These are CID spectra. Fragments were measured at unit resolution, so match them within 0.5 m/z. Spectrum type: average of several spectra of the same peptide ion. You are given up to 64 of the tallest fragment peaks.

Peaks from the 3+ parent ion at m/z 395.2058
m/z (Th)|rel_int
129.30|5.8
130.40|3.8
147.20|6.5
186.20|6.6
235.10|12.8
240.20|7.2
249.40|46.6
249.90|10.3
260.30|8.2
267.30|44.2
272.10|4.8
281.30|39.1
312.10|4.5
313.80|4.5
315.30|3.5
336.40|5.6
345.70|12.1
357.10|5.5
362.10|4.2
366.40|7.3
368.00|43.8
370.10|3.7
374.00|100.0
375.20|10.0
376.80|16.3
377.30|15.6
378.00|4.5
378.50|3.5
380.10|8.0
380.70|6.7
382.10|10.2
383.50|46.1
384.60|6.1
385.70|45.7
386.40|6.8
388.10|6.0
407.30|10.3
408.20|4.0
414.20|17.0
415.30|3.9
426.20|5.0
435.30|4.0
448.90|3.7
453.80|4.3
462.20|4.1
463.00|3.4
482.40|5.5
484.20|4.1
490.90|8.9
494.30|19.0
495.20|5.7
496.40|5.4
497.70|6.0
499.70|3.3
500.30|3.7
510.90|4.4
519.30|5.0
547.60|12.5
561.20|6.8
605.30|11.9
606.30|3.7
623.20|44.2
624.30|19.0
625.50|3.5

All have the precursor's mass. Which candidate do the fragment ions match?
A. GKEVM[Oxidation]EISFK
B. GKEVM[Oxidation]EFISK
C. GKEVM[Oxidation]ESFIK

C. Matched b and y ions per candidate: 14 for A, 14 for B and 18 for C.

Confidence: secure
Peak labels:
mz,ion
147.20,y(1)+
186.20,b(2)+
260.30,y(2)+
281.30,b(5)++
345.70,b(6)++
385.70,y(6)++
407.30,y(3)+
408.20,y(3)+ iso1
414.20,b(4)+
415.30,b(4)+ iso1
435.30,y(7)++
490.90,y(8)-H2O++
494.30,y(4)+
495.20,y(4)+ iso1
499.70,y(8)++
519.30,b(9)++
561.20,b(5)+
605.30,y(5)-H2O+
623.20,y(5)+
624.30,y(5)+ iso1